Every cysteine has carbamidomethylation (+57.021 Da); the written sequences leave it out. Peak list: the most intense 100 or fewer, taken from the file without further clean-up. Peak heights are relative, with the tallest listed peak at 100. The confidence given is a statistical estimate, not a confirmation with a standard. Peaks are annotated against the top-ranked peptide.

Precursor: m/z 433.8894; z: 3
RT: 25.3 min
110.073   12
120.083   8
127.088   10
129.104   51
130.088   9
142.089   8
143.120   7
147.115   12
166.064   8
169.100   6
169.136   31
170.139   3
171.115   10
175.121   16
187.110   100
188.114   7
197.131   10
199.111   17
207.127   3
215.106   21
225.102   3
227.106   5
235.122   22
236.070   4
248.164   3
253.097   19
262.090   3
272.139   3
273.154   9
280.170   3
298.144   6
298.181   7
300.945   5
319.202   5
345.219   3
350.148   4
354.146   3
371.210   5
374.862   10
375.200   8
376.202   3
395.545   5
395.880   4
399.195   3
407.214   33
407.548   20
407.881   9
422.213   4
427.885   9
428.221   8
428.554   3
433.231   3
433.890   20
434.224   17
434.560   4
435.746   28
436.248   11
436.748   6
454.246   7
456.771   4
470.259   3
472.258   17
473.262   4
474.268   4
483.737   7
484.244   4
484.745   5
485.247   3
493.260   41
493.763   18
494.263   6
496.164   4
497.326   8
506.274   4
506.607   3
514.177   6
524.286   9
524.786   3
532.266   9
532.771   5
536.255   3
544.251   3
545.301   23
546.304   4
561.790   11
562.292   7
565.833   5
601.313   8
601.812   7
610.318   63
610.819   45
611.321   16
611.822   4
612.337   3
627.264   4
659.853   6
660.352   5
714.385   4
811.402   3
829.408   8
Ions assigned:
- y1 +K, 147.12
- y2 +T, 248.16
- y3 +A, 319.20
- y5 +PE, 545.30
- y5^2, 273.15
- y9^2, 524.29
- y10^3 +H, 395.55
- b2 +DH, 253.10
- b3 +T, 354.15
- b4 +C, 514.18
- b5 +L, 627.26
- y1-18, 129.10
- y1-17, 130.09
- b4-18, 496.16
- a2, 225.10
- p-18^3, 427.89
- p^3, 433.89
- imm(H), 110.07
- y10^3 isotope, 395.88
- p-18^3 isotope, 428.22
- p-18^3 2nd isotope, 428.55
- p^3 isotope, 434.22
- p^3 2nd isotope, 434.56
- y9^2 isotope, 524.79
- y5 isotope, 546.30
Likeliest peptide: DHTCLKPEATK (prob. 0.99)
Theoretical neutral mass: 1298.6289 Da
Mass error: +13.4 ppm
Share of listed intensity explained: 23%
Bond coverage: 9 of 10
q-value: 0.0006
Protein's organism: Carnobacterium maltaromaticum
Cleavage: one end was not made by the enzyme
Order taken from the database: P7-E8

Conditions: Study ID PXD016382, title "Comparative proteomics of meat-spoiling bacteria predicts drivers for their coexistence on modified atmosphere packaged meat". Sample details: material: bacterial cells; medium: meat simulation medium; time: exponential growth phase. Digestion of the proteins employed trypsin. How were the spectra acquired? On Q Exactive HF-X, using HCD.